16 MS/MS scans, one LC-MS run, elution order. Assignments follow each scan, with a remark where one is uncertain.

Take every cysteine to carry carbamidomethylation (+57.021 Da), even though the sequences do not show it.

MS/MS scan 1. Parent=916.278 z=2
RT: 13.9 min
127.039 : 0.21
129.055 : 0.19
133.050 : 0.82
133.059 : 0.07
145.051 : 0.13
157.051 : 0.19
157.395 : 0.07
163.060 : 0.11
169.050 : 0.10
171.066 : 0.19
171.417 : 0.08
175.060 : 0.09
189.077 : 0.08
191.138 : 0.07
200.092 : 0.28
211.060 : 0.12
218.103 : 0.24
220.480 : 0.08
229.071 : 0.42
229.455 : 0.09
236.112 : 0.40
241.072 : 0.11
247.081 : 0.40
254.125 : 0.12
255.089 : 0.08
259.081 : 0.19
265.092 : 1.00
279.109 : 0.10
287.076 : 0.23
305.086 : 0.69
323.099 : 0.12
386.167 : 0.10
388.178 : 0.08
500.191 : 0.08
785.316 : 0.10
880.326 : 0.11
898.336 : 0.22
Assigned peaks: -
Sequence: unidentified

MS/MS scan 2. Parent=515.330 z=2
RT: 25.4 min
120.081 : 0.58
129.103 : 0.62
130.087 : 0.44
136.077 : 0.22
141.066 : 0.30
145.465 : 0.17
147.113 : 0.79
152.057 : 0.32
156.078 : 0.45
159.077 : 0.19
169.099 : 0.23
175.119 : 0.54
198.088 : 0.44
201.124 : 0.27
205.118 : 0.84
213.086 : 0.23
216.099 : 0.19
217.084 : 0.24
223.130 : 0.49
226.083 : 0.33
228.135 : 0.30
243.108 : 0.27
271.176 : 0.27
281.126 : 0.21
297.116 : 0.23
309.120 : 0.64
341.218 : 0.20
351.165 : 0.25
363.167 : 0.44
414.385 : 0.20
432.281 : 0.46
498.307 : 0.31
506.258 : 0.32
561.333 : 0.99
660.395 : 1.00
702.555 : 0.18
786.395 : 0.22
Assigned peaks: -
Sequence: no reliable match

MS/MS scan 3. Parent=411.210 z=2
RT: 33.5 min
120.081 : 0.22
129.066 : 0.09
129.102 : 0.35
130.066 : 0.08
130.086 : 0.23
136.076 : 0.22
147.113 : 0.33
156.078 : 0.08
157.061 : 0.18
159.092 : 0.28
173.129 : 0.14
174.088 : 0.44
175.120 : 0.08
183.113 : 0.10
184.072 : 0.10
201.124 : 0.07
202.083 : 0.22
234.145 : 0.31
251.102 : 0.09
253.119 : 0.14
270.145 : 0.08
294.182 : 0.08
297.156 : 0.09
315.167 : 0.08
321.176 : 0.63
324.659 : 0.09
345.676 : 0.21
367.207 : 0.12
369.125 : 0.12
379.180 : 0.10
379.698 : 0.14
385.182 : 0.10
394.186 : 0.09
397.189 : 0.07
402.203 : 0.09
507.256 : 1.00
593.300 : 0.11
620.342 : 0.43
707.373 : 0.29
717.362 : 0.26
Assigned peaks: 147.113 y1 +K; 234.145 y2 +S; 507.256 y4 +SW; 620.342 y5 +L; 707.373 y6 +S; 202.083 b2 +NS; 315.167 b3 +L; 402.203 b4 +S; 129.102 y1-H2O; 130.086 y1-NH3; 345.676 y6-NH3(2+); 184.072 b2-H2O; 297.156 b3-H2O; 174.088 a2; 173.129 internal SL-CO; 183.113 internal SL-H2O; 201.124 internal SL; 159.092 imm W
Sequence: NSLSWSK
Certainty: 90%
Next best: none
Chemical formula: C36H56N10O12

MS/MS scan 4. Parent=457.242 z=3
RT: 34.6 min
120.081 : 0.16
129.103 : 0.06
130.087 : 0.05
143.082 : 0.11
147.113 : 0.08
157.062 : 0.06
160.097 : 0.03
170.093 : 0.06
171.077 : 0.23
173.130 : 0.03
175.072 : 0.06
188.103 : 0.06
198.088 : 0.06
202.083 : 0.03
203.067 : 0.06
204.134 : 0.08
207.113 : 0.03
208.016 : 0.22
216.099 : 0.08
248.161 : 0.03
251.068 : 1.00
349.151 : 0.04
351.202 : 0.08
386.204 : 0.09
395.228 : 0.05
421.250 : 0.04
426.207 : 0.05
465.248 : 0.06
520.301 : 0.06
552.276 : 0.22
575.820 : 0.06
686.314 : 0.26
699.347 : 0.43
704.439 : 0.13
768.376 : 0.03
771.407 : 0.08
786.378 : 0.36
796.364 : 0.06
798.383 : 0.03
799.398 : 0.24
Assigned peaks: 147.113 y1 +K; 248.161 y2 +T; 395.228 y3 +F; 704.439 y6 +PVI; 421.250 y7(2+) +H; 520.301 y9(2+) +PT; 203.067 b2 +SD; 129.103 y1-H2O; 130.087 y1-NH3; 575.820 y10-NH3(2+); 175.072 a2; 120.081 imm F
Sequence: SDQPTHPVIFTK
Certainty: 98%
Next best: none
Chemical formula: C62H96N16O19

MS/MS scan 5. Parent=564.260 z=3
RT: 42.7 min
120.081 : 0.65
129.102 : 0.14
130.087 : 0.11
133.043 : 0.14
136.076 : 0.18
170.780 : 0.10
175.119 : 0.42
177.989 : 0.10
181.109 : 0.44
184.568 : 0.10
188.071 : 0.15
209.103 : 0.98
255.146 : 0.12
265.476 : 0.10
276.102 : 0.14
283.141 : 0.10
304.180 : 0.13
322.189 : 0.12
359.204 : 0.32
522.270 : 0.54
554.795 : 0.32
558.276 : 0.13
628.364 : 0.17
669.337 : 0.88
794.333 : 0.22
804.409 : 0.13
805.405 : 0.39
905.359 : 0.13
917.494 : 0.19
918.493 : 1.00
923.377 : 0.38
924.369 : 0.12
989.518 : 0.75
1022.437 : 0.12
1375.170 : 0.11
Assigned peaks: 175.119 y1 +R; 359.204 y3 +SP; 522.270 y4 +Y; 669.337 y5 +F; 794.333 b7; 923.377 b8 +E; 1022.437 b9 +V; 255.146 y2-NH3; 905.359 b8-H2O; 120.081 imm F; 136.076 imm Y
Sequence: HPEEVSDEVFYSPR
Certainty: 90%
Next best: none
Chemical formula: C75H107N19O26

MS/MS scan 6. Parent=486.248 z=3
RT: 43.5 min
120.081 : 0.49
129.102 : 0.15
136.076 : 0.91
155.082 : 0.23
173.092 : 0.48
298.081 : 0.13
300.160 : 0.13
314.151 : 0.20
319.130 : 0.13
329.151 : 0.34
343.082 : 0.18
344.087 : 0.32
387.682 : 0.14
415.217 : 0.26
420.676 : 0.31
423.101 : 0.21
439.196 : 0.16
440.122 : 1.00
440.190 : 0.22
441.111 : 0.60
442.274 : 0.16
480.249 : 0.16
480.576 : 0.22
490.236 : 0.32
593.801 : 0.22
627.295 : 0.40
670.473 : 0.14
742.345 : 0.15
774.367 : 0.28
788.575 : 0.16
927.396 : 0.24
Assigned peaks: 490.236 y4; 627.295 y5 +H; 314.151 y5(2+); 774.367 y6 +F; 387.682 y6(2+); 593.801 y10(2+); 439.196 b5-H2O; 480.249 p-H2O(3+); 480.576 p-NH3(3+); 120.081 imm F
Sequence: QAAADILFHNSNR
Certainty: 90%
Next best: none
Chemical formula: C62H97N21O20

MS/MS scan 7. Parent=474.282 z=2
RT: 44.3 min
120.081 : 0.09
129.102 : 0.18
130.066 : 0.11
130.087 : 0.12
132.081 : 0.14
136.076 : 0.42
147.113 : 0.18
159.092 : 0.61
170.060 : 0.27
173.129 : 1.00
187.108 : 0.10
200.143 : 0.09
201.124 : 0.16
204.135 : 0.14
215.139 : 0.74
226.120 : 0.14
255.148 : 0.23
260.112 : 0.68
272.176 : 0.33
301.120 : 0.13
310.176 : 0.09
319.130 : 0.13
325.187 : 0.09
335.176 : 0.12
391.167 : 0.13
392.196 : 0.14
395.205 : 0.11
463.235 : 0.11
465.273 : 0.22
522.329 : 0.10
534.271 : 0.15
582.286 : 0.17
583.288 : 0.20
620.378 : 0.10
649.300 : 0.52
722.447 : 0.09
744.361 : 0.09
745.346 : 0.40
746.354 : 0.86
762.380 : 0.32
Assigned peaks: 147.113 y1 +K; 310.176 y2 +Y; 522.329 y4 +VL; 722.447 y6 +SI; 226.120 b2 +QP; 129.102 y1-H2O; 130.087 y1-NH3; 620.378 b6-H2O; 465.273 p-H2O(2+); 136.076 imm Y
Sequence: QPSIVLYK
Certainty: 65%
Next best: none
Probable second peptide in the scan: WLDAAGMGK [z=2] - 204.135 y2; 335.176 y3; 392.196 y4; 463.235 y5; 534.271 y6; 649.300 y7; 762.380 y8

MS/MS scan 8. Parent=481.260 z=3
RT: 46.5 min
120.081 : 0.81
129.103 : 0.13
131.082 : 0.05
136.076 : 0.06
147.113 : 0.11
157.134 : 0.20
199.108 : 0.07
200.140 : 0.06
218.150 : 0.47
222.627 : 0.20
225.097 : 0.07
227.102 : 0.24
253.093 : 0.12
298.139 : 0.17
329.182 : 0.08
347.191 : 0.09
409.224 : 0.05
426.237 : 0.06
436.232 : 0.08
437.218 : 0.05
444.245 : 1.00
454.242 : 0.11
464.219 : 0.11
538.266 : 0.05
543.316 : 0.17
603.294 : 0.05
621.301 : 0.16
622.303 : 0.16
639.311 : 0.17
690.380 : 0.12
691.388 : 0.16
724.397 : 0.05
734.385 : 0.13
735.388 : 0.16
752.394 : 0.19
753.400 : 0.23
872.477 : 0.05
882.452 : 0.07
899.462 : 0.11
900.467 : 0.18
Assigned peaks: 147.113 y1 +K; 218.150 y2 +A; 347.191 y3 +E; 444.245 y4 +P; 222.627 y4(2+); 543.316 y5 +V; 690.380 y6 +F; 437.218 b4; 538.266 b5 +T; 639.311 b6 +T; 752.394 b7 +L; 899.462 b8 +F; 129.103 y1-H2O; 200.140 y2-H2O; 329.182 y3-H2O; 426.237 y4-H2O; 621.301 b6-H2O; 734.385 b7-H2O; 157.134 a2; 724.397 a7; 199.108 internal PE-CO; 225.097 internal DH-CO; 227.102 internal PE; 253.093 internal DH; 298.139 internal PEA; 120.081 imm F
Sequence: AIDHTTLFVPEAK
Certainty: 99%
Next best: none
Chemical formula: C66H104N16O20

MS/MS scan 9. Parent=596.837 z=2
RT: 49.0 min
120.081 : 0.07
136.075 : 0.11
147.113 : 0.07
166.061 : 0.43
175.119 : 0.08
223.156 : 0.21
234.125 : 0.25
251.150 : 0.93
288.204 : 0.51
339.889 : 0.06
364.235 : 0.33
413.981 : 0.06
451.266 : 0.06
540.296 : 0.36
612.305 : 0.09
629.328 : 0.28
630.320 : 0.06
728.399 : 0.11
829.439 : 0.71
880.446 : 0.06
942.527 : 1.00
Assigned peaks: 175.119 y1 +R; 288.204 y2 +L; 629.328 y5 +PED; 728.399 y6 +V; 829.439 y7 +T; 942.527 y8 +L; 540.296 y9(2+) +H; 251.150 b2 +IH; 364.235 b3 +L; 612.305 y5-NH3; 223.156 a2; 451.266 internal HLTV
Sequence: IHLTVPEDLR
Certainty: 99%
Next best: none
Chemical formula: C53H89N15O16

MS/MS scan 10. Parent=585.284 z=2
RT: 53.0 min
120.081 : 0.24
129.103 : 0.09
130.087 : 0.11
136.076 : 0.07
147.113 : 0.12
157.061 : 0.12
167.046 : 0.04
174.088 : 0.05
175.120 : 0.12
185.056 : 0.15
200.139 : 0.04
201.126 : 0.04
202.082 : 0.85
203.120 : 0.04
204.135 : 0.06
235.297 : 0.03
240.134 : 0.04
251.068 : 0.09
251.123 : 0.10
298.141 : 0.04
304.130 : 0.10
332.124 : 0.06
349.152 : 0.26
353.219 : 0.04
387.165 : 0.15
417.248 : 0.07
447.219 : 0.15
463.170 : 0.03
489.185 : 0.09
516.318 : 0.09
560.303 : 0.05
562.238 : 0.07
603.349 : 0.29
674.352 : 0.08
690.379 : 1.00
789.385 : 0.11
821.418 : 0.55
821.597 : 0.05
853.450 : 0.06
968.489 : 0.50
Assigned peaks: 175.120 y1 +R; 417.248 y3 +IE; 516.318 y4 +V; 603.349 y5 +S; 690.379 y6 +S; 821.418 y7 +M; 968.489 y8 +F; 202.082 b2 +SN; 349.152 b3 +F; 185.056 b2-NH3; 332.124 b3-NH3; 463.170 b4-NH3; 174.088 a2; 120.081 imm F
Sequence: SNFMSSVIER
Certainty: 99%
Next best: none
Chemical formula: C49H80N14O17S

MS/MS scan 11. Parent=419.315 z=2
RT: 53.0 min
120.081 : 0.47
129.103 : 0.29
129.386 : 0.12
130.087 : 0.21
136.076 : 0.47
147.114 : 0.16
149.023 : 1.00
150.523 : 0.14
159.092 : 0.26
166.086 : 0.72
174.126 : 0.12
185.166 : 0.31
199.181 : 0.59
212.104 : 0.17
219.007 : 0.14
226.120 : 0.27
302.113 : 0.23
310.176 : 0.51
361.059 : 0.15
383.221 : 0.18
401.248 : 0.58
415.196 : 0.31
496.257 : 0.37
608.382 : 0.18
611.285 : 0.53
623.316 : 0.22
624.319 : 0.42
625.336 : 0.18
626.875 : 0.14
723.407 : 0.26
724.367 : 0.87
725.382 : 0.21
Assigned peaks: -
Sequence: no confident match

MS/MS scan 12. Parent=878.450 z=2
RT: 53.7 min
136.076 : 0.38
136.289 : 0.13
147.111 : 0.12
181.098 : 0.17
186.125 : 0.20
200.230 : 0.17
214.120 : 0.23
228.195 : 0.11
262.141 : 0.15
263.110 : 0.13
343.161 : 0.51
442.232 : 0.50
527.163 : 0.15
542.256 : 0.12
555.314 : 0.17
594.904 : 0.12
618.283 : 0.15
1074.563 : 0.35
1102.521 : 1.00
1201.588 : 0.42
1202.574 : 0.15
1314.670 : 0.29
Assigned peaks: 1102.521 y10; 1201.588 y11 +V; 1314.670 y12 +L; 214.120 b2 +NV; 343.161 b3 +E; 442.232 b4 +V; 555.314 b5 +L; 186.125 a2
Sequence: NVEVLVGDVQDQDAVR
Certainty: 90%
Next best: none
Chemical formula: C73H122N22O28

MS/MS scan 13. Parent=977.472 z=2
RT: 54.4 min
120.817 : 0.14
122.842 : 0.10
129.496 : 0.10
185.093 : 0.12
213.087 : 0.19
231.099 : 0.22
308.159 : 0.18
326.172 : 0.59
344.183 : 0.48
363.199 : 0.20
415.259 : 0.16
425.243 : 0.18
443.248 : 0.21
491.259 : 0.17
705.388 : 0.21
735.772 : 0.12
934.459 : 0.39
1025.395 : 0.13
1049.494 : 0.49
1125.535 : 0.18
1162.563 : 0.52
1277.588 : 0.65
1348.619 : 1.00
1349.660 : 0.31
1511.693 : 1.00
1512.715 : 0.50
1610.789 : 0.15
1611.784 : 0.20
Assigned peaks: 363.199 y3 +STR; 491.259 y4 +Q; 705.388 y6 +TI; 934.459 y8 +ND; 1049.494 y9 +D; 1162.563 y10 +L; 1277.588 y11 +D; 1348.619 y12 +A; 1511.693 y13 +Y; 1610.789 y14 +V; 231.099 b2 +ET; 344.183 b3 +I; 443.248 b4 +V; 213.087 b2-H2O; 326.172 b3-H2O; 425.243 b4-H2O; 1611.784 y14 iso1
Sequence: ETIVYADLDNDTIQSTR
Certainty: 99%
Next best: none
Chemical formula: C82H132N22O33

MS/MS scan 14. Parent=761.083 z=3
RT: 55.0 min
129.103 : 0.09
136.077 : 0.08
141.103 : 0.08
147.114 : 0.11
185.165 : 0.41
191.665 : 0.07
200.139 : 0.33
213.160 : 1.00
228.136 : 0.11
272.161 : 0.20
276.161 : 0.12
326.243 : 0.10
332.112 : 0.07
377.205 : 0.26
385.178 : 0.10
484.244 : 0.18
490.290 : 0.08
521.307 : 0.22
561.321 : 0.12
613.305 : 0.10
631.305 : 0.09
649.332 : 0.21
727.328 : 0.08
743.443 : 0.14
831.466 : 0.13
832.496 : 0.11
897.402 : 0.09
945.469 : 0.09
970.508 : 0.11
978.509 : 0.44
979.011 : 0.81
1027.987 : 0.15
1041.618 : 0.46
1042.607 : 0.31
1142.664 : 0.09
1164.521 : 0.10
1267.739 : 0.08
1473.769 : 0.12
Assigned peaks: 147.114 y1 +K; 831.466 y8; 1041.618 y10 +PL; 521.307 y10(2+); 1142.664 y11 +T; 978.509 y19(2+); 213.160 b2 +VL; 326.243 b3 +I; 129.103 y1-H2O; 185.165 a2; 272.161 internal ATV; 484.244 internal PASEV; 979.011 y19(2+) iso1
Sequence: VLIPASEVENSTPLATVNNGKK
Certainty: 90%
Next best: none
Chemical formula: C99H169N27O34

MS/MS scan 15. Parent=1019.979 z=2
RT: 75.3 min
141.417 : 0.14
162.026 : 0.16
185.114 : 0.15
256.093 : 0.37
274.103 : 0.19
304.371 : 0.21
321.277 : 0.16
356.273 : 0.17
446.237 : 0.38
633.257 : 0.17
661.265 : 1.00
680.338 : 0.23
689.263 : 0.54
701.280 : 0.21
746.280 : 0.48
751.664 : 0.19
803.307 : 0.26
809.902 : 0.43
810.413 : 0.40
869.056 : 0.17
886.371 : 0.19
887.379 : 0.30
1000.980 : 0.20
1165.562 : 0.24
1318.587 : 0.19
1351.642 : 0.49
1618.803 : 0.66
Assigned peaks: 446.237 y4; 680.338 y6 +YA; 1165.562 y10; 1351.642 y11 +W; 1618.803 y14 +PGL; 809.902 y14(2+); 274.103 b3 +DSA; 256.093 b3-H2O
Sequence: DSAFPGLWEENIYAPSSR
Certainty: 90%
Next best: none
Chemical formula: C92H131N23O30

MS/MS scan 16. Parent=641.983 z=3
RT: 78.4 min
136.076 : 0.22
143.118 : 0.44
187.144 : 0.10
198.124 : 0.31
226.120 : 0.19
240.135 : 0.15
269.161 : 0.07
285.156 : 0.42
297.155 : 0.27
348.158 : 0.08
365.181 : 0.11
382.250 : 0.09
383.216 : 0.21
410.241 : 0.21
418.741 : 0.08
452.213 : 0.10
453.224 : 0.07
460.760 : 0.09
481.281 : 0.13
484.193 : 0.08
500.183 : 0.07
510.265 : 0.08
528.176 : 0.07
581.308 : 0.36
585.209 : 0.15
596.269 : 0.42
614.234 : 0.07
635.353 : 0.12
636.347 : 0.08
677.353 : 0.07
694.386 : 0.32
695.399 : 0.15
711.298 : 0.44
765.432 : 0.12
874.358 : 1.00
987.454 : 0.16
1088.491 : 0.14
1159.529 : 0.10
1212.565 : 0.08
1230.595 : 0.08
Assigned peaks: -
Sequence: unidentified

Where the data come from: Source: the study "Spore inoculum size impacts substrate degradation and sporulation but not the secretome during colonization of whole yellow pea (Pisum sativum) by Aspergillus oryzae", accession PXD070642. Species in the dataset: Lathyrus oleraceus and Aspergillus oryzae RIB40. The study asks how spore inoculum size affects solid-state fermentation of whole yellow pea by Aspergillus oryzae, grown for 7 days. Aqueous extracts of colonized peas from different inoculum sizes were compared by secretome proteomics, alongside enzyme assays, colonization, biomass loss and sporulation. Experimental condition: material: aqueous extract of colonized pea; time: 7 days; medium: whole yellow pea (solid-state fermentation). Proteolysis was carried out with trypsin. Instrument = Orbitrap Exploris 480.